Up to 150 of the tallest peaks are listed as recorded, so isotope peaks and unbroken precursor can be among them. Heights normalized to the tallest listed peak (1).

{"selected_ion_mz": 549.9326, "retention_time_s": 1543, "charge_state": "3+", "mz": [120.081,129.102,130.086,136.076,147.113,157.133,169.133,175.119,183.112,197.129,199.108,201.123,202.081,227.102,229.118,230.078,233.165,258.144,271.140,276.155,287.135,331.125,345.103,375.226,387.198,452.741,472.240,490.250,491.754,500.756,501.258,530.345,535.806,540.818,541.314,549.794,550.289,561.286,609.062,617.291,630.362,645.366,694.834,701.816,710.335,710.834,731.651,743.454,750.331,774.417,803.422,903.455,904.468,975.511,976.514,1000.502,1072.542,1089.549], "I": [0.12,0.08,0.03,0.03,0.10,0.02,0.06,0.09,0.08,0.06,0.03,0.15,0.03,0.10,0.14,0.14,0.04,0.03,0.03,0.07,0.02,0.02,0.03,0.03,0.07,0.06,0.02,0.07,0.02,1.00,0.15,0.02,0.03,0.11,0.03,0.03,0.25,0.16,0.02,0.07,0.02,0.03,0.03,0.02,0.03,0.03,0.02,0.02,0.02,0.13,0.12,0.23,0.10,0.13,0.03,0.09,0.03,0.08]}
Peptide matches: {"LDNDTNATK(gg)ADVEK": "99%"}
Modifications: a diglycine remnant of ubiquitin on K9
Molecular formula: C66H110N20O29
Share of listed intensity explained: 30%
Backbone bonds with an ion: 10 of 13
Neutral mass: 1646.776 Da
Stretches of unproven order: L1-D2, N3-T5
Fragment ions: y1 at 147.113, y2 at 276.155, y3 at 375.226, y4 at 490.250, y5 at 561.286, y6 at 803.422, y7 2+ at 452.741, y8 at 975.511, y9 at 1089.549, y12 2+ at 710.335, b2 at 229.118, y1-H2O at 129.102, y1-NH3 at 130.086, y2-H2O at 258.144, y4-H2O at 472.240, y12-NH3 2+ at 701.816, a2 at 201.123, int. TNA at 287.135, int. NDT at 331.125, int. DND at 345.103, y12 2+ iso1 at 710.834, y8 iso1 at 976.514

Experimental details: The sample was prepared from Mus musculus. Sample conditions: material: macrophages; treatment: lipopolysaccharide; extract: K-ε-GG ubiquitin remnant peptide enrichment. Proteins were subjected to digestion with trypsin. Mass spectrometer Q Exactive, fragmentation HCD.